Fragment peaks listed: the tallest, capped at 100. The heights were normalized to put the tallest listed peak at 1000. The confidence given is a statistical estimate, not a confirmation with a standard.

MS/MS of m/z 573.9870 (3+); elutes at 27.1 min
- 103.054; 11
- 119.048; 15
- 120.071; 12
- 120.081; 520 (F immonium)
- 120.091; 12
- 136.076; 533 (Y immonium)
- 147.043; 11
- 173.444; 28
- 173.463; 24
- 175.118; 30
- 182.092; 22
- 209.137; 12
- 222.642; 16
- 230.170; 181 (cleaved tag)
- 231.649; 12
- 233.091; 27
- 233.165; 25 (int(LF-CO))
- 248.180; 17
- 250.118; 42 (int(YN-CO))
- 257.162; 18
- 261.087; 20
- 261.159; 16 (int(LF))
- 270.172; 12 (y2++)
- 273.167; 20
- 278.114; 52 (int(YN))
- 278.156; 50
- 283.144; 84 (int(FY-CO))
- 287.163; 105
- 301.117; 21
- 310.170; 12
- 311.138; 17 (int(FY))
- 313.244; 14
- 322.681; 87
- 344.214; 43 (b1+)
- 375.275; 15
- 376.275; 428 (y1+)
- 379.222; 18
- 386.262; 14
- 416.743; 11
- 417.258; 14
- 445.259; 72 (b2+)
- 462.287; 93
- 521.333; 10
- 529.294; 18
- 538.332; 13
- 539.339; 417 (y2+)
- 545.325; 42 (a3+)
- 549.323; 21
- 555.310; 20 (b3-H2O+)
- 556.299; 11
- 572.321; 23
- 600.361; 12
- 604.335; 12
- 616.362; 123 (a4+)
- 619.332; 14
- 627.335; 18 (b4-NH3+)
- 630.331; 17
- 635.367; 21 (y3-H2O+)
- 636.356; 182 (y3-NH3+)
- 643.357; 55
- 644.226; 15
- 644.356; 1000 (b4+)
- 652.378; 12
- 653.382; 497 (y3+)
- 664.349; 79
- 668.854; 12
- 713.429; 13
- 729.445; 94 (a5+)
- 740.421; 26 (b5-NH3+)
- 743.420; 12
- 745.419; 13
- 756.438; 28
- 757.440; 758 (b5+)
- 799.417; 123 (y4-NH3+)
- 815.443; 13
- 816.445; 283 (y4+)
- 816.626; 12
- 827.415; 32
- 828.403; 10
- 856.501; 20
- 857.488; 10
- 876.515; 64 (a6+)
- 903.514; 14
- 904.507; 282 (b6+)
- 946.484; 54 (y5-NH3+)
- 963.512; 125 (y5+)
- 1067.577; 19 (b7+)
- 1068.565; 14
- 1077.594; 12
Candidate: (+229.16)-NTQALFYNYK(+229.16) (almost certain, 99%)
Modifications: a TMT 6/10/11-plex tag on the N-terminus and a TMT 6/10/11-plex tag on K10 | Formula: C75[13C]8H124N16[15N]2O21 | Calculated monoisotopic mass: 1718.9398 Da | Precursor mass error: -0.3 ppm | Explained intensity: 83% | Precursor neutral mass: 1718.939 Da

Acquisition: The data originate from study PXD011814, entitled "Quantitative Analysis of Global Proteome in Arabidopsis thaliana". Source organism: Arabidopsis thaliana. Conditions of this sample: material: seedling. The sample was digested using trypsin. Peptides were fragmented with HCD and the spectra were recorded on Q Exactive.